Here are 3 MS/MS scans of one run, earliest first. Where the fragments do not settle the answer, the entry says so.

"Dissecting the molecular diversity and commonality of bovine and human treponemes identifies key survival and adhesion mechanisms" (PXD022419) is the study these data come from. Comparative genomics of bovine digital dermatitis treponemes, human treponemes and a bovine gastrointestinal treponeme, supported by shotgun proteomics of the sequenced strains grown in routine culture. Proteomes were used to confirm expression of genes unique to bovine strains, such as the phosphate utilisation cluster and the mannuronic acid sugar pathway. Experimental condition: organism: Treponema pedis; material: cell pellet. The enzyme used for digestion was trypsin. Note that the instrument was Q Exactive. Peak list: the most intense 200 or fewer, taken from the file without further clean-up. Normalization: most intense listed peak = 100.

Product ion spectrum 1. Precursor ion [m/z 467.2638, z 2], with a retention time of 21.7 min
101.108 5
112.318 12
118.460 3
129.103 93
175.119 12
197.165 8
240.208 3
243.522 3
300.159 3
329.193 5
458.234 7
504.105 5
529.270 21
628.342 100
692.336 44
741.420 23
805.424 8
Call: KIEEKMR
Estimated confidence: likely
Other possibilities: KIVAEAM[Oxidation]R, unlikely
The fragments do not clearly separate these candidates.
Assigned peaks, taking the likeliest candidate: 175.12 = y1 +R; 692.34 = y5; 805.42 = y6 +I; 101.11 = a1

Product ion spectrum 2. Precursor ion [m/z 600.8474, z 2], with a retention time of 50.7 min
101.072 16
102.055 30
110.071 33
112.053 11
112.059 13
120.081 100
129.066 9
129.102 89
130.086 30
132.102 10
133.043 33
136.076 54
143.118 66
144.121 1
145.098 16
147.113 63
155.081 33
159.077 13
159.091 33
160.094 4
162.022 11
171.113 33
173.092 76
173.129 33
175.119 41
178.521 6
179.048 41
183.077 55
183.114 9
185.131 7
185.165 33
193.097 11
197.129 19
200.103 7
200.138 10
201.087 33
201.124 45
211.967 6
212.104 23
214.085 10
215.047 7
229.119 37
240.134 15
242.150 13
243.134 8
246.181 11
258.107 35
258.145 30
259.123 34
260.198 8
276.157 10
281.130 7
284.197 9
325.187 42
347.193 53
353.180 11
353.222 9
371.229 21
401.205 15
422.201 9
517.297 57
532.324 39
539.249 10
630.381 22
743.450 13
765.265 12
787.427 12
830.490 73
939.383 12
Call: EAGISLIGIAEK
Estimated confidence: confident
Other possibilities: n/a
PTMs: none | From protein: Phosphohexose mutase (TPE_2574, S6A534)
Assigned peaks: 147.11 = y1 +K; 276.16 = y2 +E; 347.19 = y3 +A; 517.30 = y5 +GI; 630.38 = y6 +I; 830.49 = y8 +SL; 201.09 = b2 +EA; 258.11 = b3 +G; 129.10 = y1-H2O; 130.09 = y1-NH3; 258.15 = y2-H2O; 183.08 = b2-H2O; 353.18 = b4-H2O; 102.06 = a1; 173.09 = a2; 242.15 = internal AGI; 284.20 = internal LIG; 371.23 = internal GISL

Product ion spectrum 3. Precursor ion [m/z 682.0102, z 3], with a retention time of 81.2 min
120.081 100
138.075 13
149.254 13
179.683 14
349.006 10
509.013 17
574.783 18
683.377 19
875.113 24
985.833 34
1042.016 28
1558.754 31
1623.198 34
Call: unidentified